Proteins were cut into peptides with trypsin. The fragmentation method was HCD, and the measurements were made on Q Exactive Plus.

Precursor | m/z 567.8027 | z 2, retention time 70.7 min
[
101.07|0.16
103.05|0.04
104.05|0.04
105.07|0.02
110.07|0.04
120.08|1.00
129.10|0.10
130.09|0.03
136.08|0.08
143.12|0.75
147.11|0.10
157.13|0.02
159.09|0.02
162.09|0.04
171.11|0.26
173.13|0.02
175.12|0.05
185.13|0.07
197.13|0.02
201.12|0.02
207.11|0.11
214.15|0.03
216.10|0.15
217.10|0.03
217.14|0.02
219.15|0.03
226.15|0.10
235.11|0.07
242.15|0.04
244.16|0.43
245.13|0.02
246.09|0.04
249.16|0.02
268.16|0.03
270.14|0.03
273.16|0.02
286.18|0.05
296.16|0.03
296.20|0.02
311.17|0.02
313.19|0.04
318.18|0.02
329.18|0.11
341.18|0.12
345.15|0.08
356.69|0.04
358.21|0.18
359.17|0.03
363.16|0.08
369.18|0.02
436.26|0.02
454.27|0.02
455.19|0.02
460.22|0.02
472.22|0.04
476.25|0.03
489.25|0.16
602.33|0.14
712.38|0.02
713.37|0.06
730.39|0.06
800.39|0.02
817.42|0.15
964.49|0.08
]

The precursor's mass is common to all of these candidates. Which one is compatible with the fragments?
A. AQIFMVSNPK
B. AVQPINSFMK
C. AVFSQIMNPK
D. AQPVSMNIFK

C
Matched b and y ions: 4 for A, 3 for B, 10 for C and 1 for D.

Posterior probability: 99%
Interpreted peaks: y1 +K (147.11) | y2 +P (244.16) | y3 +N (358.21) | y4 +M (489.25) | y5 +I (602.33) | y6 +Q (730.39) | y7 +S (817.42) | y8 +F (964.49) | b2 +AV (171.11) | b3 +F (318.18) | y1-H2O (129.10) | y1-NH3 (130.09) | y2-H2O (226.15) | y3-NH3 (341.18) | y4-NH3 (472.22) | y6-NH3 (713.37) | y7-NH3 (800.39) | a2 (143.12) | internal-FS-CO (207.11) | internal-QI-CO (214.15) | internal-SQ (216.10) | internal-FS-H2O (217.10) | internal-IM-CO (217.14) | internal-FS (235.11) | internal-QI (242.15) | internal-IM (245.13) | internal-MN (246.09) | internal-SQI-H2O (311.17) | internal-SQI (329.18) | internal-FSQ-H2O (345.15) | internal-IMN (359.17) | internal-FSQ (363.16) | internal-SQIM (460.22) | internal-FSQI (476.25) | Imm-Q (101.07) | Imm-M (104.05) | Imm-F (120.08)